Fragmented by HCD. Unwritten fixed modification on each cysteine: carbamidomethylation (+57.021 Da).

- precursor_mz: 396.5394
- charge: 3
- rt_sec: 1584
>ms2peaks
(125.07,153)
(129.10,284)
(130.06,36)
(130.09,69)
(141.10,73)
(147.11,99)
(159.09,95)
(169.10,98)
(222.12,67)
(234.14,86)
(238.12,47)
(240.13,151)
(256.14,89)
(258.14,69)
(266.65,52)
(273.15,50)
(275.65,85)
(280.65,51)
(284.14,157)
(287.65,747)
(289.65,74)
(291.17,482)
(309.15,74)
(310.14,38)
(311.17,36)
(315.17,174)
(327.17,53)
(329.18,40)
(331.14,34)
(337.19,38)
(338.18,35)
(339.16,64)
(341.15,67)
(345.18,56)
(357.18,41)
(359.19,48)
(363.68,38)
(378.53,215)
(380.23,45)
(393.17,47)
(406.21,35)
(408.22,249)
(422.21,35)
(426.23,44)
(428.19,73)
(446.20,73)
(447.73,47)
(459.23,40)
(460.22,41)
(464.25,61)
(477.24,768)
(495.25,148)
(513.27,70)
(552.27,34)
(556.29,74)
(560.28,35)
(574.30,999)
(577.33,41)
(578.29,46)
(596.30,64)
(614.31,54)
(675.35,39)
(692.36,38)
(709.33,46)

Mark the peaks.
  129.10 y1-H2O
  130.09 y1-NH3
  147.11 y1
  159.09 Imm-W
  169.10 b3-H2O^2
  234.14 y2
  240.13 b2-H2O
  256.14 internal PW-CO
  258.14 b2
  273.15 y3-H2O
  284.14 internal PW
  287.65 y5^2
  291.17 y3
  331.14 internal WGS
  337.19 b3-H2O
  338.18 y6^2
  357.18 internal PAST
  408.22 b4-H2O
  426.23 b4
  428.19 internal PWGS
  459.23 y4-H2O
  460.22 y4-NH3
  477.24 y4
  495.25 b5-H2O
  513.27 b5
  556.29 y5-H2O
  574.30 y5
  596.30 b6-H2O
  614.31 b6
  675.35 y6

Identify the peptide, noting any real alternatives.
EKPASTPWGSK
Confidence in the match: near certain

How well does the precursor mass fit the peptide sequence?
A theoretical m/z of 396.5400 puts the error at -1.6 ppm.

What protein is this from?
Actin-related protein 2/3 complex subunit 1A (ARPC1A, Q92747), residues 178 to 188.

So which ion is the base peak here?
m/z 574.30 corresponds to y5, i.e. the last 5 residues (PWGSK), charge 1+.